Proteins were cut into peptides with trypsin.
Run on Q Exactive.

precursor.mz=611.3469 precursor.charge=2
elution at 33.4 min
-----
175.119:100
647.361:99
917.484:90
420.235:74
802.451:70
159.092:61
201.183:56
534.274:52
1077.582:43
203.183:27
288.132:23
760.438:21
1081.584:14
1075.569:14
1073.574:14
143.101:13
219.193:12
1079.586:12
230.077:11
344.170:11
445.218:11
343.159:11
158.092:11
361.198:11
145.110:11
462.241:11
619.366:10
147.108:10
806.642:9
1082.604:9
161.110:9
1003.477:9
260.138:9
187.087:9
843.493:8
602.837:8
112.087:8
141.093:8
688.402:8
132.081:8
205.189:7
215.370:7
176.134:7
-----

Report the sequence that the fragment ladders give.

The neutral mass of the precursor (m/z 611.3469, 2+) is 1220.679 Da.

Beginning at water plus a proton (19.018), read the y ions from the C-terminus:
y1 175.119: +156.101 = R
y2 361.198: +186.079 = W
y3 462.241: +101.043 = T
y5 688.402: +226.161 = tentatively L/I + L/I
y6 802.451: +114.049 = N
Remainder from the last y ion to MH+: 419.24 = D with the terminal +304.21

For the b series, read from the N-terminus and start from a proton (1.007):
b1 420.235: +419.228 = D with the terminal +304.21
b2 534.274: +114.039 = N
b3 647.361: +113.087 = L/I
b4 760.438: +113.077 = L/I
Subtract the last b ion from the whole peptide (MH+, less water): 443.24 = an unresolved gap

Record: peptide [+304.2054]-DNLITWR, matched; mass 1220.682 Da, calculated. These steps cannot tell L from I.

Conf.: 0.99
Fragment assignments: y1 (175.119), b3 (647.361), b1 (420.235), y6 (802.451), imm(W) (159.092), b2 (534.274), int. TW (288.132), b4 (760.438), y2-NH3 (344.170), y3-NH3 (445.218), y1-NH3 (158.092), y2 (361.198), y3 (462.241), a3 (619.366), int. TW-CO (260.138), b5-H2O (843.493), prec-NH3 2+ (602.837), imm(R-NH3) (112.087), y5 (688.402)